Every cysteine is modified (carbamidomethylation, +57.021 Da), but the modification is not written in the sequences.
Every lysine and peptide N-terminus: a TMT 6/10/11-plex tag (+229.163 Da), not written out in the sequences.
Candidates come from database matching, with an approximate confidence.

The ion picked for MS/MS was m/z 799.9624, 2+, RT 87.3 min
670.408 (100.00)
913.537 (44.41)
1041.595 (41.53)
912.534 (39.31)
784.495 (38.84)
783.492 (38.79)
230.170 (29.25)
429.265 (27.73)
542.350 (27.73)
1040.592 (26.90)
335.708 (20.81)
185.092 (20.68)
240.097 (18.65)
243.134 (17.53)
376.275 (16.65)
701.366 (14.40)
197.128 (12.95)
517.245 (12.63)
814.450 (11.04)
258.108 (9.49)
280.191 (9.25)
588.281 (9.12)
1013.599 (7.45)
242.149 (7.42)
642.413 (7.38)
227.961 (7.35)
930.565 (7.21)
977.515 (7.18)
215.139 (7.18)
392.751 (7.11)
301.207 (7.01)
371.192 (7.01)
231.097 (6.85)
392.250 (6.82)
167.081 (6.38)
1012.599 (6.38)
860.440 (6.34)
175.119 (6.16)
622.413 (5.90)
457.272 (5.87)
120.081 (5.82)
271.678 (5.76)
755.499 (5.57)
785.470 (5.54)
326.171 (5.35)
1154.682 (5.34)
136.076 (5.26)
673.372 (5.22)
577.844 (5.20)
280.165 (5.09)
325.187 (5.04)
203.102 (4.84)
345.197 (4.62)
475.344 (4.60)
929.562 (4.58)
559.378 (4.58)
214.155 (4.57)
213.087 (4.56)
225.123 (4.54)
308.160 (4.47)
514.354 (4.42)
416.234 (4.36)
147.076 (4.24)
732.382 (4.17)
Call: DGDALLYFVK - probable
Modified residues: only the fixed ones; Elemental formula: C70[13C]8H121N13[15N]2O20; Bond coverage: 8 of 9; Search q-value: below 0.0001; Source protein: Thioredoxin-related transmembrane protein 1 (Dmel\CG5554, A0A0B4LHC9); Position in protein: 126-135; Taxon: Drosophila melanogaster; Order not shown by the fragments: G2-D3
Matched peaks: Imm-F (120.081), Imm-Y (136.076), tag ion (230.170), b1 (345.197), y1 (376.275), y2 (475.344), b3 (517.245), b4 (588.281), y3 (622.413), a5 (673.372), b5 (701.366), y4 (785.470), b6 (814.450), b7 (977.515)

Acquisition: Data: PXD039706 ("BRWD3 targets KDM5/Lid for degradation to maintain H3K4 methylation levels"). This sample is of Drosophila melanogaster origin. The sample: material: embryos; time: 18-24 h after egg laying; extract: anti-HA immunoprecipitation; mixed conditions: BRWD3-HA IP and Oregon-R control IP, 3 replicates each. Proteolytic enzyme: trypsin. These are HCD spectra acquired on Orbitrap Fusion.